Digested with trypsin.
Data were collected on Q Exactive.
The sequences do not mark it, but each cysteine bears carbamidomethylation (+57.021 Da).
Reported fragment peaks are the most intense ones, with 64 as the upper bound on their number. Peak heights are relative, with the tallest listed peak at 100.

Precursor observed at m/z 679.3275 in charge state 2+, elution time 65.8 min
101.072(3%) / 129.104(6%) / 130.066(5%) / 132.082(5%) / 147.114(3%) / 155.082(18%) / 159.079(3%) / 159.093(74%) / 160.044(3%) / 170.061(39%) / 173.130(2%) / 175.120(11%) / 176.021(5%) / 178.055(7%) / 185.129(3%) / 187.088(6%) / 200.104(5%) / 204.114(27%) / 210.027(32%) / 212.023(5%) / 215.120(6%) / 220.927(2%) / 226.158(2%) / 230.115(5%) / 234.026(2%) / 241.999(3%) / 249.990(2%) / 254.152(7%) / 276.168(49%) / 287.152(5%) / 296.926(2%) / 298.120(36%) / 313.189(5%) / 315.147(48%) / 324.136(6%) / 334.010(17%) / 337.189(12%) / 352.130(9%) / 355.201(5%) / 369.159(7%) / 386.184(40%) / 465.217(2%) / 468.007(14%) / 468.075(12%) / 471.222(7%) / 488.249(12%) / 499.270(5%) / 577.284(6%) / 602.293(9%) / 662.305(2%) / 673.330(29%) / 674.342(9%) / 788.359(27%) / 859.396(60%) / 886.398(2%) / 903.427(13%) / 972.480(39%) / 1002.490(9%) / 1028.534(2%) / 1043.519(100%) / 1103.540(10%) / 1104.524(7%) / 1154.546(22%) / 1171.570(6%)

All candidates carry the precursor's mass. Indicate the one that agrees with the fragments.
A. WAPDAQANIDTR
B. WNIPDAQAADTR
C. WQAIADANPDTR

Best fit: C

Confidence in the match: 99%
Annotation: 1043.519 y10, 159.093 Imm-W, 859.396 y8, 276.168 y2, 315.147 b2, 386.184 b3, 972.480 y9, 298.120 b2-NH3, 673.330 y6, 788.359 y7, 1154.546 y11-NH3, 488.249 y4, 175.120 y1, 602.293 y5, 369.159 b3-NH3, 471.222 y4-NH3, 1171.570 y11, 577.284 y11-H2O++, 499.270 b4, 287.152 a2, 200.104 QA internal, 313.189 QAI internal, 101.072 Imm-Q, 185.129 AI internal